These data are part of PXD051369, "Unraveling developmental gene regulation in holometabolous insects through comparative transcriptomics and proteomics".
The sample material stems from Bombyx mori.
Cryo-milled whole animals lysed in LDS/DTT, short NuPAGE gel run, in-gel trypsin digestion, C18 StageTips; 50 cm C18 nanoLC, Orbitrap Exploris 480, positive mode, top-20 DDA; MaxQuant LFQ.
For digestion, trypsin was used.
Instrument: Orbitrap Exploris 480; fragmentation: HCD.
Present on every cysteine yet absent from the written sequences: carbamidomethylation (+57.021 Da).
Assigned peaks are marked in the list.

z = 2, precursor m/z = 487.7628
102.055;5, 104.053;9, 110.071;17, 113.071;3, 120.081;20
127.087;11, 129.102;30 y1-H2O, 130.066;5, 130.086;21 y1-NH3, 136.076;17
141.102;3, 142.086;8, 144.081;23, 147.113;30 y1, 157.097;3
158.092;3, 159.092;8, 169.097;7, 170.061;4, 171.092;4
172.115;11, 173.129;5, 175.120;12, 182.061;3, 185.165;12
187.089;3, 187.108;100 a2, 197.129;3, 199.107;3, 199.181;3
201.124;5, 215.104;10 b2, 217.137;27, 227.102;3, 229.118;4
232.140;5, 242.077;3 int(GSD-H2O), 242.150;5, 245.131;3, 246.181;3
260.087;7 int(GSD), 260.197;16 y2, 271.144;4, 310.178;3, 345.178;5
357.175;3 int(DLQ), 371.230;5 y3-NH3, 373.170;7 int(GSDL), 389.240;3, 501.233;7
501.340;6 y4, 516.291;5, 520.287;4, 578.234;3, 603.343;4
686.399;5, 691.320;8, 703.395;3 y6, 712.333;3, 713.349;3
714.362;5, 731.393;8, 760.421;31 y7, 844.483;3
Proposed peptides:
1) DVGSDLQIK (confidence 0.99)
Mods: none
Molecular formula: C41H71N11O16
Calculated monoisotopic mass: 973.5080 Da
Error: +3.1 ppm
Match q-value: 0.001
Protein match: Trafficking protein particle complex subunit 11 domain-containing protein (101737445, A0A8R1WHG3)
Position in protein: 665-673
Organism: Bombyx mori
Measured neutral mass: 973.511 Da